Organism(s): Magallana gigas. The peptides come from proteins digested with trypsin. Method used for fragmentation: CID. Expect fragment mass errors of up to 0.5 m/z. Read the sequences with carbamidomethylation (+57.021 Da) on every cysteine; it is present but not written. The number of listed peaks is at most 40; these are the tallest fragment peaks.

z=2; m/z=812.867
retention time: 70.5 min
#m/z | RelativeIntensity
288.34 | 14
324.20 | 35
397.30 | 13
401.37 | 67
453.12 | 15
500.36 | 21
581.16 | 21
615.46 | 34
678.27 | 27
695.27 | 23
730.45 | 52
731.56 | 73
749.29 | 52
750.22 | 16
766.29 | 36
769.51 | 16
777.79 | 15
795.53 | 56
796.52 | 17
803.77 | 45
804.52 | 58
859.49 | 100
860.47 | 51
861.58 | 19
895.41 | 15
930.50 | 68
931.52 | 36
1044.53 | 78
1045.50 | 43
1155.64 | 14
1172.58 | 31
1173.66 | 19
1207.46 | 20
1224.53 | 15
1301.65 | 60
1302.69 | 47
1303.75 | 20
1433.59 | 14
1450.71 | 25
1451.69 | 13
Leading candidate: YCEQNAEDDVLIR 99%
PTMs: only the fixed ones; Formula: C67H105N19O26S; Calculated monoisotopic mass: 1623.7199 Da; Matched intensity: 85%; Bonds covered: 12 of 12; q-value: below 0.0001; Organism: Magallana gigas
Ion assignments: y2 (288.34) | b2 (324.20) | y3 (401.37) | b3 (453.12) | y4 (500.36) | b4 (581.16) | y5 (615.46) | b5-NH3 (678.27) | b5 (695.27) | y6 (730.45) | y12++ (731.56) | b6-NH3 (749.29) | b6-NH3 M+1 (750.22) | b6 (766.29) | p-H2O++ (803.77) | y7 (859.49) | y7 M+1 (860.47) | b7 (895.41) | y8 (930.50) | y8 M+1 (931.52) | y9 (1044.53) | y9 M+1 (1045.50) | y10-NH3 (1155.64) | y10 (1172.58) | y10 M+1 (1173.66) | b10-NH3 (1207.46) | b10 (1224.53) | y11 (1301.65) | y11 M+1 (1302.69) | b12-NH3 (1433.59) | b12 (1450.71) | b12 M+1 (1451.69)